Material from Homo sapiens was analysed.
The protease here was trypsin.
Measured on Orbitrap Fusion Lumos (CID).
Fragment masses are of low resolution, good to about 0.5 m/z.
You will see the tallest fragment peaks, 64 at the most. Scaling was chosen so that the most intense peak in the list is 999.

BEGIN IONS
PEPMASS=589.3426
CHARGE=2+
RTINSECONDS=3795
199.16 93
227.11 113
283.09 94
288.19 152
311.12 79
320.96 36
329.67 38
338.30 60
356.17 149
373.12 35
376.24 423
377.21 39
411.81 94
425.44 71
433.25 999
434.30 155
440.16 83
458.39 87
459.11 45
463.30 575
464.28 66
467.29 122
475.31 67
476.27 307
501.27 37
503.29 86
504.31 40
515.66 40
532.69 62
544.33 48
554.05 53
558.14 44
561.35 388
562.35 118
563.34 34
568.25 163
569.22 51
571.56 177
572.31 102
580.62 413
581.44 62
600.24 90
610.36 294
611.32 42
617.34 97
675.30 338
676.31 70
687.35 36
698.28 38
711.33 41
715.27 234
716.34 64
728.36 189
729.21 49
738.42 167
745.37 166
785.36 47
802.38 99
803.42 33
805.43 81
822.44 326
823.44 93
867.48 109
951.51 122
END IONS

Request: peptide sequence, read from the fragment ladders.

In neutral form, the 2+ precursor at m/z 589.3426 has a mass of 1176.671 Da.

y ladder (C-terminus first), start = water + proton (19.018):
y1 376.24: +357.22 = K(+229.16)
y2 433.25: +57.01 = G
y3 561.35: +128.10 = Q
y4 675.30: +113.95 = N
y5 822.44: +147.14 = F
y6 951.51: +129.07 = E
What remains between the final y ion and the whole peptide (MH+)? 226.17 = a gap (could be E + P, or L/I + L/I, in either order)

b series, read from the N-terminus, starting from a proton (1.007):
b2 227.11: +226.10 = a gap (could be E + P, or L/I + L/I, in either order)
b3 356.17: +129.06 = E
b4 503.29: +147.12 = F
b5 617.34: +114.05 = N
b6 745.37: +128.03 = Q
b7 802.38: +57.01 = G
Last b ion to whole peptide (MH+, less water): 357.29 = K(+229.16)

Result: [gap 226.10]EFNQGK(+229.16), incomplete where a mass is shown.

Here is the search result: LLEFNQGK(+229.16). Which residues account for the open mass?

226.10: LL, 226.168 by calculation
Total: 1176.671 Da calculated, 1176.671 Da from the precursor.

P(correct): 99%
Peak annotations: y1 at 376.24, y2 at 433.25, y3 at 561.35, y4 at 675.30, y5 at 822.44, y5²⁺ at 411.81, y6 at 951.51, y6²⁺ at 476.27, b2 at 227.11, b3 at 356.17, b4 at 503.29, b5 at 617.34, b6 at 745.37, b7 at 802.38, y3-NH3 at 544.33, y5-NH3 at 805.43, b5-NH3 at 600.24, b6-NH3 at 728.36, b7-NH3 at 785.36, a2 at 199.16, a4 at 475.31, precursor-H2O²⁺ at 580.62, y1 13C at 377.21, y2 13C at 434.30, y3 13C at 562.35, y4 13C at 676.31, b6-NH3 13C at 729.21, b7 13C at 803.42, y5 13C at 823.44